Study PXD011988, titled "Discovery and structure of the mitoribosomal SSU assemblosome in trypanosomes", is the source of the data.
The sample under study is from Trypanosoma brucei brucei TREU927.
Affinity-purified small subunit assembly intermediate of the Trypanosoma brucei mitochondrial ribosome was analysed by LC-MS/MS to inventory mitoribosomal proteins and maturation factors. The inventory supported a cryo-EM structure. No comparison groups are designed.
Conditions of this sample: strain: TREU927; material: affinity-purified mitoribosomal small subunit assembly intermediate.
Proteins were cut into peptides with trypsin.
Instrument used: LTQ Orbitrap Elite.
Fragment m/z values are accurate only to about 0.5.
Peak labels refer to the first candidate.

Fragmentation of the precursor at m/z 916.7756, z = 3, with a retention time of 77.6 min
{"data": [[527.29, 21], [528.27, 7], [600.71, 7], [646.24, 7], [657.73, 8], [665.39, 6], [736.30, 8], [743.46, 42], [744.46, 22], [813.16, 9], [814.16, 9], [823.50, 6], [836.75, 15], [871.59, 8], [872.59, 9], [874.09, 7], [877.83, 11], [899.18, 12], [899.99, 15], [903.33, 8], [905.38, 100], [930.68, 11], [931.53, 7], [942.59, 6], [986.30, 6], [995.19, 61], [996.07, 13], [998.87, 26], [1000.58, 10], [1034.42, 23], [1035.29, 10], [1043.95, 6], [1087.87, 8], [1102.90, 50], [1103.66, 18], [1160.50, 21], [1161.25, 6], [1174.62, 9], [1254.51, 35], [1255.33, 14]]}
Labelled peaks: 743.46 [y6]; 871.59 [y7 +Q]; 1000.58 [y8 +E]; 1174.62 [y10 +SS]; 877.83 [y15++]; 998.87 [y17++ +LE]; 1034.42 [y18++ +A]; 1102.90 [y19++ +H]; 1160.50 [y20++ +D]; 1254.51 [y22++ +GM]; 836.75 [y22+++]; 874.09 [y23+++ +L]; 527.29 [b5-H2O]; 665.39 [b6-NH3]; 736.30 [b7-NH3]; 930.68 [b17-H2O++]; 744.46 [y6 isotope]
Peptide call: QLGMDHALEEALMLSSEQPPLNFR and a sodium ion in place of a proton (+21.982 Da), position not fixed by the fragments
Confidence: 90%
Protein: Uncharacterized protein (Tb10.389.1710, Q389D7)
Residues: 102-125